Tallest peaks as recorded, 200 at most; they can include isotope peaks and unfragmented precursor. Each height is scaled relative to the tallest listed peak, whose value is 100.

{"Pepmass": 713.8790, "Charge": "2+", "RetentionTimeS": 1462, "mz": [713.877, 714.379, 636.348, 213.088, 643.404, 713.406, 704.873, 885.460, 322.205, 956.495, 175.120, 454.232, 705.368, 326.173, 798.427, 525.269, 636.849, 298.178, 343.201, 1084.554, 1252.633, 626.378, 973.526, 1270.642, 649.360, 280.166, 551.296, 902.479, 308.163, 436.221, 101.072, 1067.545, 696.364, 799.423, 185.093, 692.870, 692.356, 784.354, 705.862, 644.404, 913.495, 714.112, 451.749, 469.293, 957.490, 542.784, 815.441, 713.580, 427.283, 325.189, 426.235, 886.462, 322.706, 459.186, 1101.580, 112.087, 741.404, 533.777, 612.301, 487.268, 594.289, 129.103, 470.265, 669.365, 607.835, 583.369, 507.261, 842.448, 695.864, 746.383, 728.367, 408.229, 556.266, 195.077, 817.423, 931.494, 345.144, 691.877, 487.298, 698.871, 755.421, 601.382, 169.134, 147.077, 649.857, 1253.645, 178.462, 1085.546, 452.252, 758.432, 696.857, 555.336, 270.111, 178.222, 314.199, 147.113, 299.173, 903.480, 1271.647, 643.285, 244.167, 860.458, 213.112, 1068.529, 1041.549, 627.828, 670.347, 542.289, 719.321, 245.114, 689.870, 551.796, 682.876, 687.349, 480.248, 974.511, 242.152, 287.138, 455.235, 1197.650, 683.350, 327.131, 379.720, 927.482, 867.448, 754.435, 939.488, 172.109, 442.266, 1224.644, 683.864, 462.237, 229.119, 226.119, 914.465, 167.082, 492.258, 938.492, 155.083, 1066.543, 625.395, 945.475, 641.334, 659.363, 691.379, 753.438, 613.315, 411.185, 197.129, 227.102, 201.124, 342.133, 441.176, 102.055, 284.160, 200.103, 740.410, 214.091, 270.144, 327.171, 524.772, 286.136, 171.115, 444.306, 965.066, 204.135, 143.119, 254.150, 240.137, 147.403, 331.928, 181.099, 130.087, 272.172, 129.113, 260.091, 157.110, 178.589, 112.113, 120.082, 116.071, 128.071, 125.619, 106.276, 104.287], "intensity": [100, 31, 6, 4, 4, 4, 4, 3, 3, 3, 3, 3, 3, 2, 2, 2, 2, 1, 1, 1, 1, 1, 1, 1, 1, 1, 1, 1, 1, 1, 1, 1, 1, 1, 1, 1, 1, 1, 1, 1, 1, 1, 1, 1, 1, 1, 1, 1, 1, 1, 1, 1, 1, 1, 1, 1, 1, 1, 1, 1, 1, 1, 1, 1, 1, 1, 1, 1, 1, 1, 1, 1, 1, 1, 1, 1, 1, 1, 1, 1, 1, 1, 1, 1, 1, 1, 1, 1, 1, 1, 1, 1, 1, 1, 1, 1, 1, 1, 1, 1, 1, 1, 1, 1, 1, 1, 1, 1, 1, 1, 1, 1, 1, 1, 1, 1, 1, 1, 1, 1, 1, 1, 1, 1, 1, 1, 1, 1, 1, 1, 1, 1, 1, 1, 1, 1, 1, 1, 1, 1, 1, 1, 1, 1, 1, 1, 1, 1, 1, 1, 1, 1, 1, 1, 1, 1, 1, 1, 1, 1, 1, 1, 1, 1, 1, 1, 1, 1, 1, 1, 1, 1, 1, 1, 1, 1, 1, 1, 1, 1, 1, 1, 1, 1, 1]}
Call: [Delta:H(2)C(2)]-EGLQASGDAQLRR (0.85)
Calculated mass: 1425.7324 Da
Precursor error: +7.7 ppm
Backbone bonds with an ion: 10 of 12
Measured neutral mass: 1425.743 Da
Residues whose order the peaks leave open: A9-Q10, L11-R12
Assignments:
175.120 → y1
444.306 → y3
643.404 → y5
758.432 → y6
379.720 → y6++
408.229 → y7++
902.479 → y8
451.749 → y8++
973.526 → y9
487.268 → y9++
1101.580 → y10
551.296 → y10++
607.835 → y11++
636.348 → y12++
213.088 → b2
326.173 → b3
454.232 → b4
525.269 → b5
612.301 → b6
784.354 → b8
1252.633 → b12
157.110 → y1-H2O
314.199 → y2-NH3
427.283 → y3-NH3
555.336 → y4-NH3
626.378 → y5-NH3
740.410 → y6-H2O
741.404 → y6-NH3
798.427 → y7-NH3
885.460 → y8-NH3
956.495 → y9-NH3
1084.554 → y10-NH3
542.289 → y10-H2O++
542.784 → y10-NH3++
1197.650 → y11-NH3
627.828 → y12-NH3++
195.077 → b2-H2O
308.163 → b3-H2O
436.221 → b4-H2O
507.261 → b5-H2O
594.289 → b6-H2O
128.071 → a1
185.093 → a2
298.178 → a3
426.235 → a4
1224.644 → a12
704.873 → prec-H2O++
713.877 → prec++
143.119 → int GL-CO
171.115 → int GL
172.109 → int QA-CO
200.103 → int QA
242.152 → int LQ
260.091 → int SGD
287.138 → int QAS
299.173 → int GLQ
469.293 → int AQLR
101.072 → imm(Q)
102.055 → imm(E)
112.087 → imm(R-NH3)
129.113 → imm(R)
214.091 → b2 13C
327.171 → b3 13C
452.252 → y8++ 13C
455.235 → b4 13C
551.796 → y10++ 13C
613.315 → b6 13C
636.849 → y12++ 13C
644.404 → y5 13C
705.368 → prec-H2O++ 13C
705.862 → prec-H2O++ 13C2
714.379 → prec++ 13C
799.423 → y7-NH3 13C
886.462 → y8-NH3 13C
903.480 → y8 13C
957.490 → y9-NH3 13C
1085.546 → y10-NH3 13C
1253.645 → b12 13C

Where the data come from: Conditions of this sample: run type: standard; material: synthetic tryptic peptide pool. Acquisition: HCD on Orbitrap Fusion ETD. The sample consists of synthetic peptides.